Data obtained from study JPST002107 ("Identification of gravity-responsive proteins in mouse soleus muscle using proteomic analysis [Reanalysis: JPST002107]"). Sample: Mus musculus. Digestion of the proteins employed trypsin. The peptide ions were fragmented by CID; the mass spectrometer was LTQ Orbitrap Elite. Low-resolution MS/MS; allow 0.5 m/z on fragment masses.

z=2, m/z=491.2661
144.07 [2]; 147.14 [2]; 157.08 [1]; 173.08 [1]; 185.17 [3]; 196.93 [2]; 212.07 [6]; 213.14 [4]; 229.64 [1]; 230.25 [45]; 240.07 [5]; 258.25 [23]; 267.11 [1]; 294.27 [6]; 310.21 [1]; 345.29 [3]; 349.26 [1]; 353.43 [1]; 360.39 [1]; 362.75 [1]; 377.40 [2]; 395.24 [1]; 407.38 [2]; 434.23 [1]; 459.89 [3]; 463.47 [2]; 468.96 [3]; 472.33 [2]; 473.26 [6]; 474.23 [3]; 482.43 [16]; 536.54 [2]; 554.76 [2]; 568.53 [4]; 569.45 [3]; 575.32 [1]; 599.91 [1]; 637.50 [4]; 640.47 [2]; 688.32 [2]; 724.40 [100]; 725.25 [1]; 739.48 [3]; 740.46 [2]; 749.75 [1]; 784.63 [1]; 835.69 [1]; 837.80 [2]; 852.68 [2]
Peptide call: [Carbamidomethyl]-SLSTELFK (low); alternatively [Carbamidomethyl]-SLSTEIFK (low)
Mass alone cannot separate the I and L versions.
Precursor neutral mass: 980.518 Da
Ion assignments for the first candidate: y2 (294.27); y4 (536.54); y5 (637.50); y6 (724.40); b2 (258.25); b3 (345.29); b6 (688.32); b2-H2O (240.07); a2 (230.25); parent-H2O++ (482.43); y6 isotope (725.25)